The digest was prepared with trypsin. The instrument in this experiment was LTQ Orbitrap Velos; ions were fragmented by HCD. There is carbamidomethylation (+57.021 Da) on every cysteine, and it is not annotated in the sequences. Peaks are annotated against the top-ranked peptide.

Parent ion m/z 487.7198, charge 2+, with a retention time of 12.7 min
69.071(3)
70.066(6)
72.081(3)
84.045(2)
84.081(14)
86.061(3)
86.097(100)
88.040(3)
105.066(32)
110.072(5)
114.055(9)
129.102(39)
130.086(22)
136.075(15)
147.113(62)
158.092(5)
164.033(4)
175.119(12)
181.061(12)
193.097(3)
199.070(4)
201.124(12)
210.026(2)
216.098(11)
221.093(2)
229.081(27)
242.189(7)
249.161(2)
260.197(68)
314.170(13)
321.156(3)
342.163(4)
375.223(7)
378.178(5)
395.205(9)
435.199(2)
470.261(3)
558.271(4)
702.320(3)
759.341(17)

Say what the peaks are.
84.045 Q-NH3 immonium | 136.075 Y immonium | 158.092 y1-NH3+ | 175.119 y1+ | 199.070 b2-NH3+ | 216.098 b2+ | 321.156 y2-NH3+ | 378.178 y3-NH3+ | 395.205 y3+ | 435.199 y8-H2O++ | 558.271 y4+ | 702.320 y6+ | 759.341 y7+

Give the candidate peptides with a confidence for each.
SQGGSYGYR (prob. 99%)

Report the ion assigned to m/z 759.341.
That peak, m/z 759.341, is y7+: the last 7 residues (GGSYGYR), charge 1+.

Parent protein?
Cold-inducible RNA-binding protein (Cirbp, P60824), residues 146 to 154.

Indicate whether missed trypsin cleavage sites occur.
None were missed.

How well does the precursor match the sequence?
Calculation gives m/z 487.7200, hence an error of -0.3 ppm.